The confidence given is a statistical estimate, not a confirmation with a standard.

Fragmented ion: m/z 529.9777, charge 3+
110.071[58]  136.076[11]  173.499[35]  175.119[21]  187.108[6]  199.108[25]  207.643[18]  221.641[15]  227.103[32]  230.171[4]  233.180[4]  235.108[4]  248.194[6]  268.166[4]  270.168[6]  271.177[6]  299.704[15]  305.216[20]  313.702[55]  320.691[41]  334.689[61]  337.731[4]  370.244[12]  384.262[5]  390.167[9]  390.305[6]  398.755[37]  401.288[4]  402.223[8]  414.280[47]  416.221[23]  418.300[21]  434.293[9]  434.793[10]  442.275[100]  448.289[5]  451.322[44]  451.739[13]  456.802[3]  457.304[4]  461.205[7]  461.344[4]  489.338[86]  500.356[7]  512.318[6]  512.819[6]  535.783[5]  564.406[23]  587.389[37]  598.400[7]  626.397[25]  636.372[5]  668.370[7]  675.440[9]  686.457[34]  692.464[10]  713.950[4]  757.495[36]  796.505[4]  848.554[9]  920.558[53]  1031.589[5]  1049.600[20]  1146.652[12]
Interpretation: (tmtpro)-HPEYAVSVLLR
How sure: 0.99
Mods: a TMTpro tag on the N-terminus; Elemental formula: C67[13C]7H119N17[15N]2O19; Precursor mass error: +0.5 ppm; Share of listed intensity explained: 57%; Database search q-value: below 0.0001; From protein: Albumin (ALB, P02769); Species: Bos taurus; Neutral mass: 1586.911 Da; Residues whose order the peaks leave open: none
Assignments:
imm(H): 110.071
imm(Y): 136.076
y1: 175.119
int(VS): 187.108
int(PE-28): 199.108
b1(2+): 221.641
int(PE): 227.103
int(YA): 235.108
b2(2+): 270.168
y2-17: 271.177
cleaved tag: 305.216
b3(2+): 334.689
y7-18(2+): 370.244
y3-17: 384.262
int(PEY): 390.167
y3: 401.288
a1: 414.280
b4(2+): 416.221
b1: 442.275
b5(2+): 451.739
int(PEYA): 461.205
y4: 500.356
b7-18(2+): 535.783
y5: 587.389
b3: 668.370
y6: 686.457
y7: 757.495
y8: 920.558
y9-18: 1031.589
y9: 1049.600
y10: 1146.652
Further peaks fit a co-eluting peptide: (tmtpro)-LAHLGVQIK(tmtpro), charge 3, m/z 529.68; its peaks: y1 451.322, b2 489.338, y2 564.406, b3 626.397, y3 692.464, b5 796.505, y5 848.554

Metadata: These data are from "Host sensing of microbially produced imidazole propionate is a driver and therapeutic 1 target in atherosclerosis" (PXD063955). Organism of origin: Mus musculus. Peptides were generated by digestion with trypsin. MS/MS on Orbitrap Fusion, fragmentation by HCD.